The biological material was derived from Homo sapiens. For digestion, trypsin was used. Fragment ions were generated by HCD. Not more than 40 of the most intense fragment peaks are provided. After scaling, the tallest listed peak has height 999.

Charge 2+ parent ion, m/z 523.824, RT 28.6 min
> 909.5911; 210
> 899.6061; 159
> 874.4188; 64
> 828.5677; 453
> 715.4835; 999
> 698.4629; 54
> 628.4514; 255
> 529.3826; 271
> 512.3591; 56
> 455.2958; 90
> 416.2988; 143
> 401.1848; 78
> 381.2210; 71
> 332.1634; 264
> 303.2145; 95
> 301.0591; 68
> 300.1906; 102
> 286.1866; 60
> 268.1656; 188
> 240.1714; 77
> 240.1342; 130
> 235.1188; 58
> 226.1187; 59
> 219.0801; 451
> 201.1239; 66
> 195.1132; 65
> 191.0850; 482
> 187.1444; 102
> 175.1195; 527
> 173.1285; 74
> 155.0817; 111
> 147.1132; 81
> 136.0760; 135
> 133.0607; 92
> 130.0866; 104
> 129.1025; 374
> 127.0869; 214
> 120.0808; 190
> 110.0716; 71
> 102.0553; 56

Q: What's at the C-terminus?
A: Arginine [R].

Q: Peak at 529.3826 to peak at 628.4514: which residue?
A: gap=99.0688; residue=valine (V); residue mass=99.0684

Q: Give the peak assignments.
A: y1+ +R = 175.1195, y2+ +K = 303.2145, y3+ +L = 416.2988, y4+ +L = 529.3826, y5+ +V = 628.4514, y6+ +S = 715.4835, y7+ +L = 828.5677, y8+ +A = 899.6061, b2+ +M[+15.9949]A = 219.0801, b3+ +L = 332.1634, y2-NH3+ = 286.1866, y4-NH3+ = 512.3591, y6-NH3+ = 698.4629, b2-CH4SO+ = 155.0817, b3-CH4SO+ = 268.1656, b4-H2O+ = 401.1848, a2+ = 191.0850, internal LS-CO = 173.1285, internal LS = 201.1239, internal LSV = 300.1906

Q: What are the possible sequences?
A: M[+15.9949]ALSVLLKR
Confidence: 99%

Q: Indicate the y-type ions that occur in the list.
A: y1, y2, y3, y4, y5, y6, y7 and y8.

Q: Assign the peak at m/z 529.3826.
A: m/z 529.3826: y4+, the last 4 residues (LLKR), charge 1+.

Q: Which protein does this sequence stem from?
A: Protein MON2 homolog (MON2, Q7Z3U7), residues 1606 to 1614.

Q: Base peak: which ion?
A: Peak m/z 715.4835 -> y6+: the last 6 residues (SVLLKR), charge 1+.